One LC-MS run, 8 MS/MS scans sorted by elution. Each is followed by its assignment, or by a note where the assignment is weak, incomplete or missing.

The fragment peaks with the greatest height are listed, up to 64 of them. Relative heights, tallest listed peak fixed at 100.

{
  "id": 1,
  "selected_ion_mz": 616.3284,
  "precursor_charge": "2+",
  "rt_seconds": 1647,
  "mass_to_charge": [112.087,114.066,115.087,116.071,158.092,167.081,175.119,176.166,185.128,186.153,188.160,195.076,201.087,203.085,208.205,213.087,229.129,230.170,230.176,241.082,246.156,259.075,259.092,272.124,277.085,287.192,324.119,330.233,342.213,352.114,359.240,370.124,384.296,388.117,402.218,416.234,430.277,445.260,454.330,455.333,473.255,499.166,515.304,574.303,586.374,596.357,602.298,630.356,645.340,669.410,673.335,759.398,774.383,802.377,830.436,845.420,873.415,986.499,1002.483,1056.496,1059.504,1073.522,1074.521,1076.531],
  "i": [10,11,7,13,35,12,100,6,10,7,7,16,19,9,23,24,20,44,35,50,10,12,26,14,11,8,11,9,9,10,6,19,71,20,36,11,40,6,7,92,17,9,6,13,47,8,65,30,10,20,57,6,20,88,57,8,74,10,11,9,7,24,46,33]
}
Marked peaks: 175.119 (y1); 246.156 (y2); 359.240 (y3); 430.277 (y4); 630.356 (y6); 759.398 (y7); 830.436 (y8); 287.192 (b1); 402.218 (b2); 473.255 (b3); 602.298 (b4); 673.335 (b5); 802.377 (b6); 873.415 (b7); 986.499 (b8); 158.092 (y1-NH3); 229.129 (y2-NH3); 342.213 (y3-NH3); 445.260 (a3); 574.303 (a4); 645.340 (a5); 774.383 (a6); 845.420 (a7); 185.128 (AL internal); 201.087 (AE internal); 272.124 (AEA internal); 112.087 (imm. R-NH3); 230.170 (whole tag)
Assignment: [TMT6plex]-GDAEAEALAR, probability 99%
Mass error: +1.2 ppm | Bond coverage: 9 of 9 | Protein's organism: Homo sapiens | Precursor neutral mass: 1230.642 Da

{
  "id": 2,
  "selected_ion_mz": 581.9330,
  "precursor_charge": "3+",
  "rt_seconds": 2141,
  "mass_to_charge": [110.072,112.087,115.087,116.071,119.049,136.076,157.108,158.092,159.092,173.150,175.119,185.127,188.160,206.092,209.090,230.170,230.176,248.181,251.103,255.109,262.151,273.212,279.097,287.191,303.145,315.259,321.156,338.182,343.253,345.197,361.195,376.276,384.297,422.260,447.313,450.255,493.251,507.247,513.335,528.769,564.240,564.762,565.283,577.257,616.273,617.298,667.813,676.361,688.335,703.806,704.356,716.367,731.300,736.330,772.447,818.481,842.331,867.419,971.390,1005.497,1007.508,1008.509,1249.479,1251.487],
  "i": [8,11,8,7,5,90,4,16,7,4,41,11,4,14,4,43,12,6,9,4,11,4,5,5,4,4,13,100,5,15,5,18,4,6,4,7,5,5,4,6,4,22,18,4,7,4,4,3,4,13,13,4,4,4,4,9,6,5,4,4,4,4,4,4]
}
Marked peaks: 175.119 (y1); 338.182 (y2); 616.273 (y4); 731.300 (y5); 287.191 (b1); 450.255 (b2); 565.283 (b3); 361.195 (b4 2+); 507.247 (b6 2+); 564.762 (b7 2+); 703.806 (b9 2+); 157.108 (y1-H2O); 158.092 (y1-NH3); 321.156 (y2-NH3); 842.331 (y6-H2O); 704.356 (b4-NH3); 867.419 (b5-NH3); 422.260 (a2); 251.103 (YD-CO internal); 279.097 (YD internal); 564.240 (DRYE internal); 112.087 (imm. R-NH3); 136.076 (imm. Y); 230.170 (whole tag)
Assignment: [TMT6plex]-GYDRYEDYDYR, probability 99%
Mass error: +1.9 ppm | Bond coverage: 8 of 10 | Protein's organism: Homo sapiens | Precursor neutral mass: 1742.777 Da

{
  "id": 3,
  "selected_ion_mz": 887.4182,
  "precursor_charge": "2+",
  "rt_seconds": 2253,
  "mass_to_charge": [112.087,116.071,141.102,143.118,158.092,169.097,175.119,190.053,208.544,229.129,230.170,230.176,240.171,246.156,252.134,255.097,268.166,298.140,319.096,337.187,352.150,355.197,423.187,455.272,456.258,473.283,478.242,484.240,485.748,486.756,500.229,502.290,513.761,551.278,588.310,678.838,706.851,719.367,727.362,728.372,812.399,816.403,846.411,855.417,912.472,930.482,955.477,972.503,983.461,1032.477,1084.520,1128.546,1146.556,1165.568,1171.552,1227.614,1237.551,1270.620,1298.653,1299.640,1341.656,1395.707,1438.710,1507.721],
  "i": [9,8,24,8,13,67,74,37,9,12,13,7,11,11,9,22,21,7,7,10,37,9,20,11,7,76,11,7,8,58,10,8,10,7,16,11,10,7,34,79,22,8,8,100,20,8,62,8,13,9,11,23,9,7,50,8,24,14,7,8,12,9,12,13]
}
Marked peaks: 175.119 (y1); 246.156 (y2); 473.283 (y4); 588.310 (y5); 972.503 (y8); 486.756 (y8 2+); 551.278 (y9 2+); 728.372 (y13 2+); 190.053 (b1); 319.096 (b2); 158.092 (y1-NH3); 229.129 (y2-NH3); 455.272 (y4-H2O); 456.258 (y4-NH3); 955.477 (y8-NH3); 478.242 (y8-NH3 2+); 1084.520 (y9-NH3); 1171.552 (y10-NH3); 1270.620 (y11-NH3); 1341.656 (y12-NH3); 1438.710 (y13-NH3); 719.367 (y13-H2O 2+); 255.097 (b2-CH4SO); 352.150 (b3-CH4SO); 423.187 (b4-CH4SO); 1237.551 (b11-CH4SO); 855.417 (parent-CH4SO 2+); 141.102 (PA-CO internal); 169.097 (PA internal); 268.166 (PAV internal); 298.140 (EPA internal); 355.197 (PAVS internal); 484.240 (PAVSE internal); 500.229 (PMRD internal); 112.087 (imm. R-NH3)
Assignment: [Acetyl]-M[Oxidation]EPAVSEPMRDQVAR, probability 99%
Mass error: +1.9 ppm | Bond coverage: 8 of 14 | Protein's organism: Homo sapiens | Precursor neutral mass: 1772.822 Da

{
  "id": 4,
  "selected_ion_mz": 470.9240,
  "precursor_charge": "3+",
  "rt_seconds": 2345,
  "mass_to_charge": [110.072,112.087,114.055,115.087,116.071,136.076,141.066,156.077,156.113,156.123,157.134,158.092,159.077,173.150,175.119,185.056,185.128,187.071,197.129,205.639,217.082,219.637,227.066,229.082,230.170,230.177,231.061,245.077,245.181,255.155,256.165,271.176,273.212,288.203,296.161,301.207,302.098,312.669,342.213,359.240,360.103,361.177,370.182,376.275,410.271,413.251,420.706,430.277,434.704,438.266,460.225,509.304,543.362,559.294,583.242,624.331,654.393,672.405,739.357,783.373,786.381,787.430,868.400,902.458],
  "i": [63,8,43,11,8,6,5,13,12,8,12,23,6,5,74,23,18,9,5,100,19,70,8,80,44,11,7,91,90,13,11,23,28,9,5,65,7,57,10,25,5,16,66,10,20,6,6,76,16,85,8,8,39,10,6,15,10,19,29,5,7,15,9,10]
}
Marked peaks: 175.119 (y1); 288.203 (y2); 359.240 (y3); 430.277 (y4); 543.362 (y5); 672.405 (y6); 787.430 (y7); 902.458 (y8); 301.207 (b1); 438.266 (b2); 219.637 (b2 2+); 509.304 (b3); 255.155 (b3 2+); 624.331 (b4); 312.669 (b4 2+); 739.357 (b5); 370.182 (b5 2+); 868.400 (b6); 434.704 (b6 2+); 158.092 (y1-NH3); 271.176 (y2-NH3); 342.213 (y3-NH3); 413.251 (y4-NH3); 654.393 (y6-H2O); 361.177 (b5-H2O 2+); 273.212 (a1); 410.271 (a2); 157.134 (LA-CO internal); 159.077 (AD-CO internal); 185.128 (LA internal); 187.071 (AD internal); 217.082 (DE-CO internal); 227.066 (DE-H2O internal); 231.061 (DD internal); 245.077 (DE internal); 256.165 (LAA internal); 302.098 (ADD internal); 360.103 (DDE internal); 110.072 (imm. H); 112.087 (imm. R-NH3); 230.170 (whole tag)
Assignment: [TMT6plex]-AHADDELAALR, probability 99%
Mass error: +2.5 ppm | Bond coverage: 10 of 10 | Protein's organism: Homo sapiens | Precursor neutral mass: 1409.750 Da

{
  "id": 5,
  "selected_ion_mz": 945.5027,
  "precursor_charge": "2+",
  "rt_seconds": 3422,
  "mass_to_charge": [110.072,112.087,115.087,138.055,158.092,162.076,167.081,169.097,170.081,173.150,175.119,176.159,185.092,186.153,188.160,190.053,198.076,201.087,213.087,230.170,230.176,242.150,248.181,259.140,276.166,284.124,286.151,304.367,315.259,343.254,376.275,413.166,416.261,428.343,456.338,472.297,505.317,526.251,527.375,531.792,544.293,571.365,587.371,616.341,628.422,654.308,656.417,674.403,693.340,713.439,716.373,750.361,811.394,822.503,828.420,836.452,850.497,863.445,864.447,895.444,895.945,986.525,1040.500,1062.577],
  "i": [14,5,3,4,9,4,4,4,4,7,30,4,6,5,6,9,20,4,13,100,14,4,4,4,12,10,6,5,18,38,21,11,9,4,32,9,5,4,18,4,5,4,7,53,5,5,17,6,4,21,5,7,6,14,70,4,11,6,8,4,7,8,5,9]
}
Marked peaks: 175.119 (y1); 416.261 (y3); 616.341 (y5); 828.420 (y7); 1040.500 (y9); 343.254 (b1); 456.338 (b2); 527.375 (b3); 656.417 (b4); 713.439 (b5); 850.497 (b6); 1062.577 (b8); 531.792 (b8 2+); 158.092 (y1-NH3); 286.151 (y2-NH3); 811.394 (y7-NH3); 315.259 (a1); 428.343 (a2); 628.422 (a4); 822.503 (a6); 185.092 (PD-CO internal); 201.087 (AE internal); 213.087 (PD internal); 242.150 (LQ internal); 284.124 (PDA internal); 413.166 (PDAE internal); 526.251 (PDAEL internal); 654.308 (PDAELQ internal); 110.072 (imm. H); 112.087 (imm. R-NH3); 230.170 (whole tag)
Assignment: [TMT6plex]-LLAEGHPDPDAELQR, probability 99%
Mass error: +3.3 ppm | Bond coverage: 10 of 14 | Protein's organism: Homo sapiens | Precursor neutral mass: 1888.991 Da

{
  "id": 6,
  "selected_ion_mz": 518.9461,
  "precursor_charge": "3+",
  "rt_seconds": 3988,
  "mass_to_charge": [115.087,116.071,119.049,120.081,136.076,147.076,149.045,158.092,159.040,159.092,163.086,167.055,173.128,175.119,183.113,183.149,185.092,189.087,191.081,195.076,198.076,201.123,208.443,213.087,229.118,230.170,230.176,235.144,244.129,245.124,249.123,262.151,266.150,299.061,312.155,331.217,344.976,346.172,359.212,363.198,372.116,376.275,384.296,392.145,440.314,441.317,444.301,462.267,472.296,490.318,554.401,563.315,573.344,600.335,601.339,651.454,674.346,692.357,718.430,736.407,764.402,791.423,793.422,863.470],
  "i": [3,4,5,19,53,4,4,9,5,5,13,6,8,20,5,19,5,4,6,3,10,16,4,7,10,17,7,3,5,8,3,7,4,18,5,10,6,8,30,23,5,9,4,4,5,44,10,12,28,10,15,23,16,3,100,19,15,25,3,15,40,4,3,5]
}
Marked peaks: 175.119 (y1); 262.151 (y2); 363.198 (y3); 462.267 (y4); 563.315 (y5); 692.357 (y6); 791.423 (y7); 359.212 (b1); 472.296 (b2); 601.339 (b3); 764.402 (b4); 863.470 (b5); 158.092 (y1-NH3); 245.124 (y2-NH3); 346.172 (y3-NH3); 674.346 (y6-H2O); 331.217 (a1); 444.301 (a2); 573.344 (a3); 736.407 (a4); 173.128 (TV-CO internal); 183.113 (TV-H2O internal); 189.087 (TS internal); 201.123 (TV internal); 229.118 (VE internal); 136.076 (imm. Y); 230.170 (whole tag)
Assignment: [TMT6plex]-EIEYVETVTSR, probability 99%
Mass error: +1.6 ppm | Bond coverage: 10 of 10 | Protein's organism: Homo sapiens | Precursor neutral mass: 1553.816 Da

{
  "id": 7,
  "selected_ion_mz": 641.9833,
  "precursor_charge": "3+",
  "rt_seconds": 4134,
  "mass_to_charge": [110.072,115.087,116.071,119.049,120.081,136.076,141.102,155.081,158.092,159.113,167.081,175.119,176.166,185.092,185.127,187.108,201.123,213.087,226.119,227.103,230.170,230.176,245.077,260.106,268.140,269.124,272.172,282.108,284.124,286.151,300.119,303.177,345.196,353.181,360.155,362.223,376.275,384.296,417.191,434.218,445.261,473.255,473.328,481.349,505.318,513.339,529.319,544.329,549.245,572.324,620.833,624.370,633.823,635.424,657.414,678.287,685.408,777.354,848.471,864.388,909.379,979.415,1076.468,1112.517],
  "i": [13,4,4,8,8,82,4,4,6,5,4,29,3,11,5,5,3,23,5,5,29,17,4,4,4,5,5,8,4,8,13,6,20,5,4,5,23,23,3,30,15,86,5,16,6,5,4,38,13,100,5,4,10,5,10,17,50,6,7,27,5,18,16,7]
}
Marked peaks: 175.119 (y1); 303.177 (y2); 434.218 (y3); 549.245 (y4); 678.287 (y5); 777.354 (y6); 864.388 (y7); 979.415 (y8); 1076.468 (y9); 345.196 (b1); 473.255 (b2); 572.324 (b3); 685.408 (b4); 848.471 (b5); 158.092 (y1-NH3); 286.151 (y2-NH3); 417.191 (y3-NH3); 445.261 (a2); 544.329 (a3); 657.414 (a4); 159.113 (SV-CO internal); 185.092 (PD-CO internal); 187.108 (SV internal); 213.087 (PD internal); 245.077 (ED internal); 260.106 (MQ internal); 282.108 (PDS-H2O internal); 300.119 (PDS internal); 136.076 (imm. Y); 230.170 (whole tag)
Assignment: [TMT6plex]-DQVIYPDSVEDMQR, probability 99%
Mass error: +1.8 ppm | Bond coverage: 13 of 13 | Protein's organism: Homo sapiens | Precursor neutral mass: 1922.928 Da

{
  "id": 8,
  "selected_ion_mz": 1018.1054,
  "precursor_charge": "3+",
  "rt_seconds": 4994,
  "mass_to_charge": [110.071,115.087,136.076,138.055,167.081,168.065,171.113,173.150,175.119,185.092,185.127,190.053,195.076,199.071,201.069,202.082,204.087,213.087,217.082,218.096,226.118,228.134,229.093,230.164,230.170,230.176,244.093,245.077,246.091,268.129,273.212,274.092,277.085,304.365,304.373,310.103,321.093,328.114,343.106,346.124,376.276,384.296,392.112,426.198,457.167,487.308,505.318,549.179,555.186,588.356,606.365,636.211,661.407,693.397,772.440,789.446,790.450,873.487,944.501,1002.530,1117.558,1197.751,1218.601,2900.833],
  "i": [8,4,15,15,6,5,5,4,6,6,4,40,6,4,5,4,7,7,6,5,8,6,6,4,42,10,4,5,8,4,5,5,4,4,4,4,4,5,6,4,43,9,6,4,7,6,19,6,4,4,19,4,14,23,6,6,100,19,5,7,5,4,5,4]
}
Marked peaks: 376.276 (y1); 505.318 (y2); 606.365 (y3); 693.397 (y4); 790.450 (y5); 190.053 (b1); 321.093 (b2); 549.179 (b4); 636.211 (b5); 487.308 (y2-H2O); 588.356 (y3-H2O); 772.440 (y5-H2O); 873.487 (y6-CH4SO); 1002.530 (y7-CH4SO); 1117.558 (y8-CH4SO); 1218.601 (y9-CH4SO); 167.081 (PS-H2O internal); 171.113 (GL internal); 185.092 (PS internal); 199.071 (TD-H2O internal); 202.082 (NS internal); 217.082 (TD internal); 218.096 (MN-CO internal); 228.134 (GLG internal); 229.093 (NN internal); 244.093 (DAG internal); 245.077 (DE internal); 246.091 (MN internal); 277.085 (EM[Oxidation] internal); 328.114 (DET-H2O internal); 346.124 (DET internal); 392.112 (DEM[Oxidation] internal); 136.076 (imm. Y); 230.170 (whole tag)
Assignment: [Acetyl]-M[Oxidation]MNNSGYSDAGLGLGDETDEM[Oxidation]PSTEK[TMT6plex], probability 80%; [Acetyl]-MM[Oxidation]NNSGYSDAGLGLGDETDEM[Oxidation]PSTEK[TMT6plex], probability 10%
The peaks do not settle the modification site.
Protein's organism: Homo sapiens | Precursor neutral mass: 3051.294 Da

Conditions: Organism of origin: Homo sapiens. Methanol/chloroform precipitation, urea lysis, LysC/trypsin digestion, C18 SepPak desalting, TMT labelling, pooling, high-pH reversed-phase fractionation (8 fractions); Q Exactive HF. Sample conditions: run type: fraction series; material: cells; fraction: 1. The peptides come from proteins digested with trypsin. Mass spectrometer: Q Exactive HF. Fragmentation method: HCD.